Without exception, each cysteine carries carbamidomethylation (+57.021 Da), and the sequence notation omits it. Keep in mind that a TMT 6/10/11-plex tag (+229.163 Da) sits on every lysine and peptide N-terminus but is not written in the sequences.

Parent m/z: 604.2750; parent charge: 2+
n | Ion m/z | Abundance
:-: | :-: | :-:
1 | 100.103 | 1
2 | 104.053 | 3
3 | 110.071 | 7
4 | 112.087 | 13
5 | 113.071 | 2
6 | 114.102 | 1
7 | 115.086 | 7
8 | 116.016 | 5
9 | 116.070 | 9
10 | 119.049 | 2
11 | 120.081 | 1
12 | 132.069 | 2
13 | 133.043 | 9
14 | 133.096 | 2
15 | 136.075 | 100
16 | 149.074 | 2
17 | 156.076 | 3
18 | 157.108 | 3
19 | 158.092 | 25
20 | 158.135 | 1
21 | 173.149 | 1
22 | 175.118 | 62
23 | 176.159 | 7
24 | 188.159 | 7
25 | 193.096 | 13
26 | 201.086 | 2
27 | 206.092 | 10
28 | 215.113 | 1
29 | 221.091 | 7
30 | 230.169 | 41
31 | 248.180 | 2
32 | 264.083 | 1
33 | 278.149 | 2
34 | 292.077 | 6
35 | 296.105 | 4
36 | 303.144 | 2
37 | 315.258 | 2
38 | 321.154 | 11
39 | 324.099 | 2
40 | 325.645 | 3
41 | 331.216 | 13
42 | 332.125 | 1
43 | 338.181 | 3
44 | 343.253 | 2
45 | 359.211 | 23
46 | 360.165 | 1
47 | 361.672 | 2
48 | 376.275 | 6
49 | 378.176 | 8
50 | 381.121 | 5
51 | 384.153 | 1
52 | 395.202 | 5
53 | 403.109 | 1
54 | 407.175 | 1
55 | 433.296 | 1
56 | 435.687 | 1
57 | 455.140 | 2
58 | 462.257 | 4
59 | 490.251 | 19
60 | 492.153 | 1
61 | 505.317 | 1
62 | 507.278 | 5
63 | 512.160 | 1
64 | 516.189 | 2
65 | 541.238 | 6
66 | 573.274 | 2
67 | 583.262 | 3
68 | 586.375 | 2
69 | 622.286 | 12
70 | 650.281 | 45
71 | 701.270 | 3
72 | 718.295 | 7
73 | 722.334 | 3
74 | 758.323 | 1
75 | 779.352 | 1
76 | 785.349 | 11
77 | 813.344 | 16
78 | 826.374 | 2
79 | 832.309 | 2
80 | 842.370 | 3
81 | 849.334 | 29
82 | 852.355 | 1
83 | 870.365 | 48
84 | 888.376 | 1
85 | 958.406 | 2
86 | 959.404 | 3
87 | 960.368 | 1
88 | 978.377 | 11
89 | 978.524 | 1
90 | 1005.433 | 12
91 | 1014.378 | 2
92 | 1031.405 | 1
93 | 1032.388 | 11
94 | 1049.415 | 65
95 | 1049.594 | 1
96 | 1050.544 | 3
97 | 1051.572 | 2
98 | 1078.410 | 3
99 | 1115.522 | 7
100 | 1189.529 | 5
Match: EMCYGYR (0.99)
Mods: only the fixed ones
Molecular formula: C49[13C]4H79N12[15N]O15S2
Calculated mass: 1206.5365 Da
Mass error: -0.8 ppm
Matched intensity: 69%
Bond coverage: 6 of 6
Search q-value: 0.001
Interpreted peaks:
imm(Y) 136.075
y1 175.118
b5 870.365
b3 650.281
tag ion 230.169
y6 849.334
y1-NH3 158.092
b1 359.211
b2 490.251
b4 813.344
a1 331.216
YG-CO internal 193.096
imm(R-NH3) 112.087
a3 622.286
a4 785.349
y2-NH3 321.154
imm(C(cam)) 133.043
y3-NH3 378.176
y5 718.295
YG internal 221.091
y4-NH3 541.238
MC internal 292.077
y3 395.202
CYG internal 381.121
a2 462.257
CY-CO internal 296.105
y5-NH3 701.270
a5 842.370
imm(M) 104.053
y1-H2O 157.108
y2 338.181
CY internal 324.099
MCY internal 455.140
y6-NH3 832.309
MC-CO internal 264.083
b5-H2O 852.355
YGY internal 384.153
MCYG internal 512.160

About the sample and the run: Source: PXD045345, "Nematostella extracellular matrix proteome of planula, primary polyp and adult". Taxonomy: Nematostella vectensis. Sample details: material: decellularized mesoglea (extracellular matrix). The peptides result from digestion with trypsin. Acquisition was done on Q Exactive.